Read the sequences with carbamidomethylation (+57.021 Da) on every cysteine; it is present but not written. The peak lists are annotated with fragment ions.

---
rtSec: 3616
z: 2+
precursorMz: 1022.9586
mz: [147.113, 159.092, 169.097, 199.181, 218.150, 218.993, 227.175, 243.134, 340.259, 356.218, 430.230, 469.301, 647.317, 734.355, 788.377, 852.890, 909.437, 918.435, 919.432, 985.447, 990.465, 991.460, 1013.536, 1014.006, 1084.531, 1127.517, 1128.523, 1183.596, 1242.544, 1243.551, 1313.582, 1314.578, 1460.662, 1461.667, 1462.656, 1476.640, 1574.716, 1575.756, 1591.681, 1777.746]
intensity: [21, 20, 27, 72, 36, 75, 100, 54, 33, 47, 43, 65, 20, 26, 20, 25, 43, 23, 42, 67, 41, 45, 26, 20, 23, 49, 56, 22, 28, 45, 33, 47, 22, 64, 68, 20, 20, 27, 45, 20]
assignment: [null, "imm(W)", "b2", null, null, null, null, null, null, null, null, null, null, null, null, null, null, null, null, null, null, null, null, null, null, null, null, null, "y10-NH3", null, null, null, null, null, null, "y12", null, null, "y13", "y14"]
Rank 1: APVWDGCSDITNYYVER, very likely; else EMEASWQVVPDEVDPDAK, long shot
More than one sequence is compatible with the scan.
Theoretical neutral mass: 2043.8996 Da | Error: +1.5 ppm | Matched intensity: 10% | Cleavages seen: 4 of 16 | Neutral mass: 2043.903 Da | Order not fixed by the main ion series: A1-P2, G6-R17

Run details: Material from Drosophila melanogaster was analysed. The protein sample was treated with trypsin for digestion. The fragmentation method was HCD, and the measurements were made on Q Exactive HF.